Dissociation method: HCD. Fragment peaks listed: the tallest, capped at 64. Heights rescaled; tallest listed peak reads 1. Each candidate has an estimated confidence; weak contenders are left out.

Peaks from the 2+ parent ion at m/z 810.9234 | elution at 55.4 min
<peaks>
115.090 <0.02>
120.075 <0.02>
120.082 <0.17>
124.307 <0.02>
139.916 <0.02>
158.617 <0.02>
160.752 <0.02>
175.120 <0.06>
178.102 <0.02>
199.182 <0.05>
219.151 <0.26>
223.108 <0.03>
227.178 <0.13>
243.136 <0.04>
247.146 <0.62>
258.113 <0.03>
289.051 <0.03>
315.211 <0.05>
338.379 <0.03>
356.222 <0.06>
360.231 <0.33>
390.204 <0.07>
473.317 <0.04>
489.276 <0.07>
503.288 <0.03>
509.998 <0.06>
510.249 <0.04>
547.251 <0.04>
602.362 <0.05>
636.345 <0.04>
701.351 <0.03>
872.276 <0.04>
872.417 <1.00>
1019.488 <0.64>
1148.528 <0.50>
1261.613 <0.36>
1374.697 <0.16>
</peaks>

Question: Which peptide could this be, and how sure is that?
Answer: FVILEFPVEEQDR (99%)

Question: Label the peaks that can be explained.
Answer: 120.082 -> imm F; 175.120 -> y1; 199.182 -> int(IL-CO); 219.151 -> a2; 227.178 -> int(IL); 243.136 -> int(LE); 247.146 -> b2; 258.113 -> int(EQ); 356.222 -> int(ILE); 360.231 -> b3; 390.204 -> int(LEF); 473.317 -> b4; 503.288 -> int(ILEF); 510.249 -> y8++; 547.251 -> y4; 602.362 -> b5; 872.417 -> y7; 1019.488 -> y8; 1148.528 -> y9; 1261.613 -> y10; 1374.697 -> y11

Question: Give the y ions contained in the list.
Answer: y1, y4, y7, y8, y9, y10 and y11.

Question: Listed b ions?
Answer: b2, b3, b4 and b5.